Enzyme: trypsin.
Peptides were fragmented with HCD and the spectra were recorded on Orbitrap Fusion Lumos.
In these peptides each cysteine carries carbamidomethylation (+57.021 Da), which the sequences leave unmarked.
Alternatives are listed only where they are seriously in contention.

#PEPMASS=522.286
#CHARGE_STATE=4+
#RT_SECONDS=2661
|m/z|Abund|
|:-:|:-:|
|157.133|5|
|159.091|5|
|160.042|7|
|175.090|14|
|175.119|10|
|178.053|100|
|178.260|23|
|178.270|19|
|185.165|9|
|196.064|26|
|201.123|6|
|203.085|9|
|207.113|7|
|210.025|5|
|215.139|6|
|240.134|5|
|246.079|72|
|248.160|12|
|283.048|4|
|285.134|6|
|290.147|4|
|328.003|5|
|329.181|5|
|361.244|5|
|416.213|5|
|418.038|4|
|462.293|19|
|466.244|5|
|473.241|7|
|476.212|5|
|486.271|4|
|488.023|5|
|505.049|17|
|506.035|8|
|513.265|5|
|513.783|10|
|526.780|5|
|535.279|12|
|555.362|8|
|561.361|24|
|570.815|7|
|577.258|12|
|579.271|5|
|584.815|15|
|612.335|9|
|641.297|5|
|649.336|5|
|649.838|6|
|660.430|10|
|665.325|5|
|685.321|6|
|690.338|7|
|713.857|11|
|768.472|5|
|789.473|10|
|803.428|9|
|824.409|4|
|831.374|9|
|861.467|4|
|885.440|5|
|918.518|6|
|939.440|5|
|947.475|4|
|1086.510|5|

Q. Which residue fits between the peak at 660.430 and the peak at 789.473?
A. The separation is 129.043, consistent with glutamate (E) at residue mass 129.043.

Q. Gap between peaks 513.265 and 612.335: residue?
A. Observed difference: 99.070. Matching residue: valine (V). Residue mass: 99.068.

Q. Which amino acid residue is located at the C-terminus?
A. It is lysine (K).

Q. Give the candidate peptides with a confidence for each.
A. KAESPVKEEAVEEVVTITK (high)

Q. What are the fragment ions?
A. {"y2": 248.160, "b3": 329.181, "y3": 361.244, "b4": 416.213, "y4": 462.293, "b5": 513.265, "b10^2+": 535.279, "y5": 561.361, "b11^2+": 584.815, "b6": 612.335, "b12^2+": 649.336, "b12^2+ isotope": 649.838, "y6": 660.430, "b13^2+": 713.857, "y7": 789.473, "y8": 918.518}

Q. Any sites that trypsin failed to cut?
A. 2, C-terminal to K1 and K7.

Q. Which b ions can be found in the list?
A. b3, b4, b5, b6, b10, b11, b12 and b13.

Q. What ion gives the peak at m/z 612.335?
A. m/z 612.335 is labelled b6, which refers to the first 6 residues (KAESPV), charge 1+.

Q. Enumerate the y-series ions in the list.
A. y2, y3, y4, y5, y6, y7 and y8.